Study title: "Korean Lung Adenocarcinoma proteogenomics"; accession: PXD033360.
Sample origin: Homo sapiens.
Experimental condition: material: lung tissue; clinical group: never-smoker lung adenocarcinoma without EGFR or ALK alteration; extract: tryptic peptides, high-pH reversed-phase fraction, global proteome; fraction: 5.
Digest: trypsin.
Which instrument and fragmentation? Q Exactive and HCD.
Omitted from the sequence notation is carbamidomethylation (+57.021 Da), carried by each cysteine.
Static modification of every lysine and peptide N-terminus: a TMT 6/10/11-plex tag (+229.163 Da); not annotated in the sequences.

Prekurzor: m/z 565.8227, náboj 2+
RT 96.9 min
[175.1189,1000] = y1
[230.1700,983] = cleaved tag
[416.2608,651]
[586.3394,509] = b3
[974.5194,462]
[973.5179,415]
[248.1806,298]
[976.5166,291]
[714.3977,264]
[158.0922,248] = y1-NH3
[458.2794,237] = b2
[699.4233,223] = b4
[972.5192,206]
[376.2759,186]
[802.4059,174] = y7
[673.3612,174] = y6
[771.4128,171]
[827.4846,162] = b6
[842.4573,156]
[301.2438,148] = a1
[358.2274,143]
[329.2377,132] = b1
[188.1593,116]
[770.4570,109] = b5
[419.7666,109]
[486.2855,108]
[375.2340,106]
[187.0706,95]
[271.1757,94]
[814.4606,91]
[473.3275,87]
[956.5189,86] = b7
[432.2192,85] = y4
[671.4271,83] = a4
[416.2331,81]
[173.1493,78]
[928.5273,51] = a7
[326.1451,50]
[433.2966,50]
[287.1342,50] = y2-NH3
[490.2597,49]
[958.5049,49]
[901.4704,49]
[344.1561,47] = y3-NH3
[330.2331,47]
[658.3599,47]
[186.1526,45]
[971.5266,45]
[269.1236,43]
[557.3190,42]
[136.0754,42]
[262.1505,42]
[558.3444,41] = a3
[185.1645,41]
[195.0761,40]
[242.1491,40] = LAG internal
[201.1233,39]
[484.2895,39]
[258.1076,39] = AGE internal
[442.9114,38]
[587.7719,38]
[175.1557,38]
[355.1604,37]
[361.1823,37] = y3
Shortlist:
* VEQLAGER (prob. 99%)
Chemical formula: C45[13C]4H84N13[15N]O16
Precursor mass error: +1.3 ppm
Matched intensity: 48%
Bond coverage: 7 of 7
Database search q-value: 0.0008
Source protein: UDP-N-acetylhexosamine pyrophosphorylase-like protein 1 (UAP1L1, Q3KQV9)
Neutral mass: 1129.631 Da
Order not shown by the fragments: none